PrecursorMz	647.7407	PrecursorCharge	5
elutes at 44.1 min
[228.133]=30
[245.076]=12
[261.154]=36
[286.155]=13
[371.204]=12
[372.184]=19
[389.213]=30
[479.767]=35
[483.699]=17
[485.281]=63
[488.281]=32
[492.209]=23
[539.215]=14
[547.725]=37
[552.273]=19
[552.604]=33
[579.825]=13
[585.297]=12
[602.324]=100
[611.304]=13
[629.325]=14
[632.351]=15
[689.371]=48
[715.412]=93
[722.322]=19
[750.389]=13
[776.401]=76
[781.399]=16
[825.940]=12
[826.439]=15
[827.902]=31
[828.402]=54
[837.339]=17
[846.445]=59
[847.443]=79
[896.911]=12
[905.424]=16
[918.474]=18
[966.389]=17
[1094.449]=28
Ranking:
#1 INEWLTKTPDGNKSPAPKPSDLRPGDVSSK (prob. 60%)
Observed mass: 3233.667 Da
Ions assigned:
[228.133]=30 b2
[245.076]=12 n/a
[261.154]=36 n/a
[286.155]=13 n/a
[371.204]=12 n/a
[372.184]=19 n/a
[389.213]=30 n/a
[479.767]=35 y9^2+
[483.699]=17 n/a
[485.281]=63 n/a
[488.281]=32 n/a
[492.209]=23 n/a
[539.215]=14 n/a
[547.725]=37 n/a
[552.273]=19 n/a
[552.604]=33 n/a
[579.825]=13 n/a
[585.297]=12 n/a
[602.324]=100 n/a
[611.304]=13 n/a
[629.325]=14 y12^2+
[632.351]=15 n/a
[689.371]=48 n/a
[715.412]=93 n/a
[722.322]=19 n/a
[750.389]=13 y22^3+
[776.401]=76 n/a
[781.399]=16 n/a
[825.940]=12 y16^2+
[826.439]=15 y16^2+ M+1
[827.902]=31 n/a
[828.402]=54 n/a
[837.339]=17 n/a
[846.445]=59 n/a
[847.443]=79 n/a
[896.911]=12 n/a
[905.424]=16 n/a
[918.474]=18 n/a
[966.389]=17 n/a
[1094.449]=28 n/a
Likely co-fragmented peptide: MSM[+15.9949]KEVDEQMLNVQNK (3+, m/z 647.30): y2 = 261.154; y3 = 389.213; y4 = 488.281; y5 = 602.324; y6 = 715.412; b6 = 722.322; b7 = 837.339; y7 = 846.445; b8 = 966.389; b9 = 1094.449

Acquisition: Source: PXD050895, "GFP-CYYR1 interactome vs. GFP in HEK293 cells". Sample: Homo sapiens. Recorded for this sample: strain: HEK293; material: cell lysate; extract: GFP-Trap affinity pull-down. Protease used: trypsin. MS instrument: Q Exactive HF-X | fragmentation: HCD.